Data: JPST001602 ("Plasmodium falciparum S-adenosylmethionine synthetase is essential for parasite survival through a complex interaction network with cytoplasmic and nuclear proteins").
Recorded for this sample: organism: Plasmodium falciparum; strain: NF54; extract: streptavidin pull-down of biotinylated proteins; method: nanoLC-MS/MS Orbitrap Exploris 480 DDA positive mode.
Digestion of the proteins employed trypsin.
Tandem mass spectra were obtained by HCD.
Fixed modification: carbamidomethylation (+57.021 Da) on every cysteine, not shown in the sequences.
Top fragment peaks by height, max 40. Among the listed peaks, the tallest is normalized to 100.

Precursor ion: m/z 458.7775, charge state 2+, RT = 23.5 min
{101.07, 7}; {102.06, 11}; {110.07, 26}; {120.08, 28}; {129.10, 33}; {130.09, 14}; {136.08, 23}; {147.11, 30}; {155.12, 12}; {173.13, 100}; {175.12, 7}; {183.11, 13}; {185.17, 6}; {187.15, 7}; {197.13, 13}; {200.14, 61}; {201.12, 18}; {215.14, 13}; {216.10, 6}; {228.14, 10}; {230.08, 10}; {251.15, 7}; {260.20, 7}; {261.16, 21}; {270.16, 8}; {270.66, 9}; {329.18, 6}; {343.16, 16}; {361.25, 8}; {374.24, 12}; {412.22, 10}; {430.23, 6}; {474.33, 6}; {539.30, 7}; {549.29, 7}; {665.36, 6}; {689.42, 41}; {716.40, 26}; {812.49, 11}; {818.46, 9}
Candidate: NISQITIK - 0.99
Modifications: none
Formula: C40H73N11O13
Error: +1.7 ppm
Matched intensity: 34%
Backbone bonds with an ion: 5 of 7
Explained peaks: y1 (147.11); y2 (260.20); y3 (361.25); y4 (474.33); y6 (689.42); b2 (228.14); y1-H2O (129.10); y1-NH3 (130.09); a2 (200.14); int ISQ (329.18); int SQIT (430.23); immonium Q (101.07)